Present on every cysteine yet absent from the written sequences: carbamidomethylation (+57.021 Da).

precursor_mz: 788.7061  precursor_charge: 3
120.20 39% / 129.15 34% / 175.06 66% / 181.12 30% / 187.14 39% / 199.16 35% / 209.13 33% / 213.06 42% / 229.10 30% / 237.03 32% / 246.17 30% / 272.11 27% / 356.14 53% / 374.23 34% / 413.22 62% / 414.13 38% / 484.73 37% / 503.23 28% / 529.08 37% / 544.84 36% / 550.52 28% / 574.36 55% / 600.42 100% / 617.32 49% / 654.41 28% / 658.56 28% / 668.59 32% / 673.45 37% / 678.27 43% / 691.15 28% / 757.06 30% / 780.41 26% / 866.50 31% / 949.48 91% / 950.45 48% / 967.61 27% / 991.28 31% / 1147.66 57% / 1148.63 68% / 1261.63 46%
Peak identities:
120.20,Imm-F
175.06,y1
199.16,a2
209.13,b2-18
374.23,b3
413.22,b4-18
503.23,b9(2+)
574.36,y10(2+)
617.32,y5
949.48,y8
950.45,y8 isotope
967.61,y17(2+)
1147.66,y10
1261.63,y11
Potential peptides:
* EPFGAEVHHVNPTCGDEVTLR [90%]
Modifications: only the fixed ones; Formula: C101H154N30O34S; Theoretical neutral mass: 2363.0964 Da; Share of listed intensity explained: 41%; Bonds covered: 8 of 20; Source protein: SUF system FeS assembly protein (MSMEI_3047, I7G8I2); Location: 25-45; Protein's organism: Mycolicibacterium smegmatis

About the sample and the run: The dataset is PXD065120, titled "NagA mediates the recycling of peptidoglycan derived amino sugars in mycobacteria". This one is from Mycolicibacterium smegmatis. Sample details: material: whole cells; medium: Middlebrook 7H9; time: mid-exponential phase (OD600 0.8); genotype: wild type. The protein sample was treated with trypsin for digestion. The data come from Orbitrap Fusion. Fragment m/z values are accurate only to about 0.5.